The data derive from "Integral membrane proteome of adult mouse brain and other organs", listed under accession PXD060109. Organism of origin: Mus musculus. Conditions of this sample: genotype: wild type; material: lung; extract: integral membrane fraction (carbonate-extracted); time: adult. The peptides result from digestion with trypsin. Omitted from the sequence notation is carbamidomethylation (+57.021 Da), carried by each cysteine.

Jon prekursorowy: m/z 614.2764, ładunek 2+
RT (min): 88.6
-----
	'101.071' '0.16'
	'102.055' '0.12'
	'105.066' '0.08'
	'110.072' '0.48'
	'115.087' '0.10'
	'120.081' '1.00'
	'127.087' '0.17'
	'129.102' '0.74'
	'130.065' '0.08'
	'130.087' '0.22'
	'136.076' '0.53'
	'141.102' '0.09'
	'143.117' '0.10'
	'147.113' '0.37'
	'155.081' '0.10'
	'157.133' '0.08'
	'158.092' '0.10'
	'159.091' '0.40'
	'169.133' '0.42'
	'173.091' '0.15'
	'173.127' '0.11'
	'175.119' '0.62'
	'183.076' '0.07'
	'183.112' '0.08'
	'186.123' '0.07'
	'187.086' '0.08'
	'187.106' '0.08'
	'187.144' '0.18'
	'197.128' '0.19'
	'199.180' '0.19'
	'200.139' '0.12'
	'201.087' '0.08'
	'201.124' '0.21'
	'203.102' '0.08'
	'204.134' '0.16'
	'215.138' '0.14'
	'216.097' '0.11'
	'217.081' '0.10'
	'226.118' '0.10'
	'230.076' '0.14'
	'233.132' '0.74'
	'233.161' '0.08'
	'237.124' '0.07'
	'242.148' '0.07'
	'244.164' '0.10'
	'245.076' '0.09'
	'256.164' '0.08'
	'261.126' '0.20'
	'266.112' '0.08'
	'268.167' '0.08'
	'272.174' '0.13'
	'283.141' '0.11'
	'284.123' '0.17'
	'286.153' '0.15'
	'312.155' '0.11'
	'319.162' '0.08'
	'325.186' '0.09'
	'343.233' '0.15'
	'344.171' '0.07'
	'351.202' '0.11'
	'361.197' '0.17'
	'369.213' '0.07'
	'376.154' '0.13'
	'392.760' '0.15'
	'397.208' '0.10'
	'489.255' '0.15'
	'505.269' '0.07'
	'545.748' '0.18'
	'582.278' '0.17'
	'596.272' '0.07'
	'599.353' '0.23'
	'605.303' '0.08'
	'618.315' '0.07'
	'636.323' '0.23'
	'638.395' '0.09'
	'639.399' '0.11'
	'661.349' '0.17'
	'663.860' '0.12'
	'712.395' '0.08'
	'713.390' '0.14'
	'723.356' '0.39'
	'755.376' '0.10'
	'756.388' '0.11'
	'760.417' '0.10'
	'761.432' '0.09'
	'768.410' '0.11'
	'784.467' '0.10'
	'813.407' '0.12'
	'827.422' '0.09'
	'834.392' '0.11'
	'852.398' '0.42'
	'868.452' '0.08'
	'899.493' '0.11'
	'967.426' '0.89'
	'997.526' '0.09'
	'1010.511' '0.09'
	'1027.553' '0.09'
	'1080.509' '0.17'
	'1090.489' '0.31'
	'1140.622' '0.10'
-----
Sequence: M[Oxidation]LDESFQWR (99%)
PTMs: oxidation on M1; Chemical formula: C54H78N14O17S; Theoretical neutral mass: 1226.5390 Da; Protein: Motile sperm domain-containing protein 2 (Mospd2, Q9CWP6); Taxon: Mus musculus; Precursor neutral mass: 1226.538 Da
Peak identities:
y1 175.119
y2 361.197
y3 489.255
y4 636.323
y5 723.356
y6 852.398
y7 967.426
y8 1080.509
b2 261.126
b3 376.154
y1-17 158.092
y2-17 344.171
y4-18 618.315
y6-18 834.392
b2-64 197.128
b3-64 312.155
a2 233.132
precursor-64(2+) 582.278
imm Q 101.071
imm E 102.055
imm F 120.081
imm W 159.091